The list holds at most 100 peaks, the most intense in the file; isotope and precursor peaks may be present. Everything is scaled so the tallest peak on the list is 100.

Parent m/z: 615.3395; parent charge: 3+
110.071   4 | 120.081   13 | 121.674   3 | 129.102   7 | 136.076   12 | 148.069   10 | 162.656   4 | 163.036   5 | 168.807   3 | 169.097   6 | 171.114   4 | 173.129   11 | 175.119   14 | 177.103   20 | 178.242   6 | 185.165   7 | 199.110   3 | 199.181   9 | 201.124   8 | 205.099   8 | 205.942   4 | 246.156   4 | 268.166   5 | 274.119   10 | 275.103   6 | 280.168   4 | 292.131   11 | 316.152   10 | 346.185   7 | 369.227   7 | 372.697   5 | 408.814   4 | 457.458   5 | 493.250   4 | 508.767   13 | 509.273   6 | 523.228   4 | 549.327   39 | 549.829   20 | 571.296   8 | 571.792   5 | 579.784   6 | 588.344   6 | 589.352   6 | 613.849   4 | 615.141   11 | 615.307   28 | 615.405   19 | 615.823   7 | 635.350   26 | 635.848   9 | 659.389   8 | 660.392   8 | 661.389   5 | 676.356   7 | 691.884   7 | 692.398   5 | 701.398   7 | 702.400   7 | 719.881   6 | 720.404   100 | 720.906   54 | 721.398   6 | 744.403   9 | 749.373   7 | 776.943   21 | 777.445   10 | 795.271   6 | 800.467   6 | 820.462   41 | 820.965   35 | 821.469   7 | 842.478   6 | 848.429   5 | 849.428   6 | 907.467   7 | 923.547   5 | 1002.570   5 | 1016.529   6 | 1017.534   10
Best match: GFSIGIGDVRPSEQLLR, 99%
Modified residues: none
Chemical formula: C81H134N24O25
Theoretical neutral mass: 1842.9952 Da
Explained intensity: 54%
Protein's organism: Caenorhabditis elegans
Order not fixed by the main ion series: G1-F2, G7-D8, V9-R10, P11-L16
Peak identities: 175.119 (y1); 842.478 (y7); 549.327 (y9²⁺); 635.350 (y11²⁺); 691.884 (y12²⁺); 720.404 (y13²⁺); 776.943 (y14²⁺); 820.462 (y15²⁺); 205.099 (b2); 292.131 (b3); 274.119 (b3-H2O); 177.103 (a2); 171.114 (internal IG); 173.129 (internal SI-CO); 201.124 (internal SI); 120.081 (Imm-F); 549.829 (y9²⁺ M+1); 635.848 (y11²⁺ M+1); 720.906 (y13²⁺ M+1); 777.445 (y14²⁺ M+1); 820.965 (y15²⁺ M+1); 821.469 (y15²⁺ M+2)

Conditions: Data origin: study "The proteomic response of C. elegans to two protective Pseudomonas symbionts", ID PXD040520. The sample analysed here came from Caenorhabditis elegans. Sample details: material: whole body; genotype: wild type; treatment: Escherichia coli OP50 (control); time: 12 h post L4 (young adult); medium: peptone-free medium plates. Digest: trypsin. Which instrument and fragmentation? Orbitrap Fusion Lumos and HCD.